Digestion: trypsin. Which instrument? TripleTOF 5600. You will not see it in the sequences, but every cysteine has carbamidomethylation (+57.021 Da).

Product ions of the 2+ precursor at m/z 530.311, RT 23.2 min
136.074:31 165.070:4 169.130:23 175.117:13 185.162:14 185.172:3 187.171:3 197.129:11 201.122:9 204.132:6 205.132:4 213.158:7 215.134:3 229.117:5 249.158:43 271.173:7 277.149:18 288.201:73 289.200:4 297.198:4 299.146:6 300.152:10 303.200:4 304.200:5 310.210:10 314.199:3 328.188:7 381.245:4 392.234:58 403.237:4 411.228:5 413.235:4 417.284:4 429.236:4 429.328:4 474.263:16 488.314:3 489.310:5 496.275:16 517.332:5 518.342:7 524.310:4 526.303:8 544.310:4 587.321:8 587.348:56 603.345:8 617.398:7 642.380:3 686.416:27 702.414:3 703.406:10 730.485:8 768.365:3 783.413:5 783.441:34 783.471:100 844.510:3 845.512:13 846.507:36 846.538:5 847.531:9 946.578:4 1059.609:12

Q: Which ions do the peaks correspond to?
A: 175.117 = y1 +R | 288.201 = y2 +L | 474.263 = y4 +AD | 587.348 = y5 +L | 686.416 = y6 +V | 783.471 = y7 +P | 392.234 = y7++ | 277.149 = b2 +YL | 271.173 = y2-NH3 | 249.158 = a2 | 1059.609 = prec | 169.130 = int PV-CO | 197.129 = int PV | 201.122 = int DL-CO | 229.117 = int DL | 300.152 = int LAD | 310.210 = int LPV | 381.245 = int PVLA | 413.235 = int LADL | 496.275 = int PVLAD | 136.074 = immonium Y | 289.200 = y2 iso1

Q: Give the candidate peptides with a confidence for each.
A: YLPVLADLR, probability 0.99
Probably mixed in: LVDLVTLVGK (2+, m/z 528.83): 204.132 = y2 | 213.158 = b2 | 303.200 = y3 | 328.188 = b3 | 517.332 = y5 | 844.510 = y8